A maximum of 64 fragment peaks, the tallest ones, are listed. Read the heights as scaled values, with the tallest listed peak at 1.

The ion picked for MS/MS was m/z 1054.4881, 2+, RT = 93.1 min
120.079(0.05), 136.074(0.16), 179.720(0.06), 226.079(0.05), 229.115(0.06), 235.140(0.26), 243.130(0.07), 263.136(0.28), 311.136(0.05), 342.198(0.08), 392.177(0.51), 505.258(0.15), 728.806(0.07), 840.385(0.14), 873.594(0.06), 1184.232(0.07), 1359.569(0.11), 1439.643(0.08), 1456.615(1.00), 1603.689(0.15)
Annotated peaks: {"y7": 840.39, "y12": 1359.57, "y13": 1456.62, "y14": 1603.69, "b2": 263.14, "b3": 392.18, "b4": 505.26, "a2": 235.14, "internal VE": 229.12, "internal EL": 243.13, "internal VEL": 342.20, "imm(F)": 120.08, "imm(Y)": 136.07}
Suggested sequence: YVELFPSSTEDMNYAVSR
Estimated probability: 90%
Modified residues: none
Formula: C93H138N22O32S
Precursor error: +2.3 ppm
Share of listed intensity explained: 87%
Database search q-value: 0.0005
Neutral mass: 2106.962 Da
Order not shown by the fragments: Y1-V2, S7-D11, M12-R18

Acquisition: The digest was prepared with trypsin. Note that the data were acquired on Orbitrap Exploris 480 with HCD fragmentation.